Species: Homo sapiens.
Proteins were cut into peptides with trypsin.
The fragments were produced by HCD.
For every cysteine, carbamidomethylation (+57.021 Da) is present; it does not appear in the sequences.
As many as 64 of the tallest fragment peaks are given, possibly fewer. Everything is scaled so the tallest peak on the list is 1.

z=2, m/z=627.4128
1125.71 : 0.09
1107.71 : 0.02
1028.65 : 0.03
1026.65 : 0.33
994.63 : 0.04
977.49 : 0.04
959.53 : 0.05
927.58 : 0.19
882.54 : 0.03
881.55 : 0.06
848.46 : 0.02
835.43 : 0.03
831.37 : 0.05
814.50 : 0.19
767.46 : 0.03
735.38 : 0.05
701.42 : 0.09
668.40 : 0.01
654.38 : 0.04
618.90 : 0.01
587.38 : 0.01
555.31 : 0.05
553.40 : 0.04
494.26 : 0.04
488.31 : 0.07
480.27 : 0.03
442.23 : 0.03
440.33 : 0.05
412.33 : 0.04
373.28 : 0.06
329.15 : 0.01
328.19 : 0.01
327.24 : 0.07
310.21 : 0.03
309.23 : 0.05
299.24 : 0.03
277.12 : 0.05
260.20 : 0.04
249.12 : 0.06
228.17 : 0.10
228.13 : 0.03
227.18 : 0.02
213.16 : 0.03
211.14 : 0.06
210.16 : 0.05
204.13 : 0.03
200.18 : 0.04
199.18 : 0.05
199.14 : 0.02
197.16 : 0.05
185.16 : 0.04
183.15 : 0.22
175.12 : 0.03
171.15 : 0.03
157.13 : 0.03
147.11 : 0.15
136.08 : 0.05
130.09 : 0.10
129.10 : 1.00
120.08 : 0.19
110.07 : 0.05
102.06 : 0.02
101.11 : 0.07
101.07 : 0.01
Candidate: KVVILNVDLLK
Confidence: 0.99
Calculated monoisotopic mass: 1252.8119 Da | Precursor error: -0.6 ppm | Share of listed intensity explained: 72% | Bond coverage: 10 of 10
Peak assignments:
1125.71 : 0.09 y10
1107.71 : 0.02 b10
1028.65 : 0.03 n/a
1026.65 : 0.33 y9
994.63 : 0.04 b9
977.49 : 0.04 n/a
959.53 : 0.05 n/a
927.58 : 0.19 y8
882.54 : 0.03 n/a
881.55 : 0.06 b8
848.46 : 0.02 n/a
835.43 : 0.03 n/a
831.37 : 0.05 n/a
814.50 : 0.19 y7
767.46 : 0.03 n/a
735.38 : 0.05 n/a
701.42 : 0.09 y6
668.40 : 0.01 n/a
654.38 : 0.04 n/a
618.90 : 0.01 prec-NH3++
587.38 : 0.01 y5
555.31 : 0.05 n/a
553.40 : 0.04 b5
494.26 : 0.04 n/a
488.31 : 0.07 y4
480.27 : 0.03 n/a
442.23 : 0.03 int(LNVD)
440.33 : 0.05 b4
412.33 : 0.04 a4
373.28 : 0.06 y3
329.15 : 0.01 int(NVD)
328.19 : 0.01 int(VDL)
327.24 : 0.07 b3
310.21 : 0.03 b3-NH3
309.23 : 0.05 b3-H2O
299.24 : 0.03 a3
277.12 : 0.05 n/a
260.20 : 0.04 y2
249.12 : 0.06 n/a
228.17 : 0.10 b2
228.13 : 0.03 int(LN)
227.18 : 0.02 int(IL)
213.16 : 0.03 int(VI)
211.14 : 0.06 b2-NH3
210.16 : 0.05 b2-H2O
204.13 : 0.03 n/a
200.18 : 0.04 a2
199.18 : 0.05 int(IL-CO)
199.14 : 0.02 int(VV)
197.16 : 0.05 n/a
185.16 : 0.04 int(VI-CO)
183.15 : 0.22 n/a
175.12 : 0.03 n/a
171.15 : 0.03 int(VV-CO)
157.13 : 0.03 n/a
147.11 : 0.15 y1
136.08 : 0.05 n/a
130.09 : 0.10 y1-NH3
129.10 : 1.00 y1-H2O
120.08 : 0.19 n/a
110.07 : 0.05 n/a
102.06 : 0.02 n/a
101.11 : 0.07 a1
101.07 : 0.01 n/a